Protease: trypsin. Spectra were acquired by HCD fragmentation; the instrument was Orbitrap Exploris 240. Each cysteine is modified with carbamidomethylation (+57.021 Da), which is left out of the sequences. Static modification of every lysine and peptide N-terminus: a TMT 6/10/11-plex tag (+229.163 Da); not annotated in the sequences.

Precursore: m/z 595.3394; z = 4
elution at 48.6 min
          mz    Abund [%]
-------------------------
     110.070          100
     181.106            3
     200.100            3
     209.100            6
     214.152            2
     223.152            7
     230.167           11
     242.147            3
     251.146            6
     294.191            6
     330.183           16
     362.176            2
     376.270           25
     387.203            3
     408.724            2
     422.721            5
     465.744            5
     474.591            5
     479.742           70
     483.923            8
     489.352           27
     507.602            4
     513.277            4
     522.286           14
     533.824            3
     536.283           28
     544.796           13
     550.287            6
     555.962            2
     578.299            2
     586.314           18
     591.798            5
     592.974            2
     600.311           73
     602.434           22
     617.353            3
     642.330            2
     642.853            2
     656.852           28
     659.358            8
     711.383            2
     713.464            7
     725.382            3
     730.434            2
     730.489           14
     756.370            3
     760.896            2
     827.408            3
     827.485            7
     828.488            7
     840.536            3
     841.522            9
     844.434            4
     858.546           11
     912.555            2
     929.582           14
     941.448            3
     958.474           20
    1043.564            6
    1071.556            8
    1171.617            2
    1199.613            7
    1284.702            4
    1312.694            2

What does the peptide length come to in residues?
Peptide length = 18 residues.

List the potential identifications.
RASDGGANIQLHAQQLLK (0.99)

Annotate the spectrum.
376.270 [y1], 489.352 [y2], 602.434 [y3], 730.489 [y4], 858.546 [y5], 929.582 [y6], 533.824 [y7^2], 659.358 [b4], 330.183 [b4^2], 387.203 [b6^2], 844.434 [b7], 422.721 [b7^2], 958.474 [b8], 479.742 [b8^2], 1071.556 [b9], 536.283 [b9^2], 1199.613 [b10], 600.311 [b10^2], 1312.694 [b11], 656.852 [b11^2], 725.382 [b12^2], 483.923 [b12^3], 760.896 [b13^2], 507.602 [b13^3], 550.287 [b14^3], 592.974 [b15^3], 713.464 [y4-NH3], 841.522 [y5-NH3], 912.555 [y6-NH3], 642.330 [b4-NH3], 756.370 [b6-NH3], 827.408 [b7-NH3], 941.448 [b8-NH3], 591.798 [b10-NH3^2], 1043.564 [a9], 1171.617 [a10], 1284.702 [a11], 181.106 [int(HA-CO)], 200.100 [int(AQ)], 209.100 [int(HA)], 214.152 [int(IQ-CO)], 223.152 [int(LH-CO)], 242.147 [int(IQ)], 251.146 [int(LH)], 110.070 [Imm-H], 230.167 [whole tag]

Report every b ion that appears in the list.
b4, b6, b7, b8, b9, b10, b11, b12, b13, b14 and b15.

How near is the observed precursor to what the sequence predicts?
The error is -13.0 ppm, given a calculated m/z of 595.3472.

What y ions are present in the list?
y1, y2, y3, y4, y5, y6 and y7.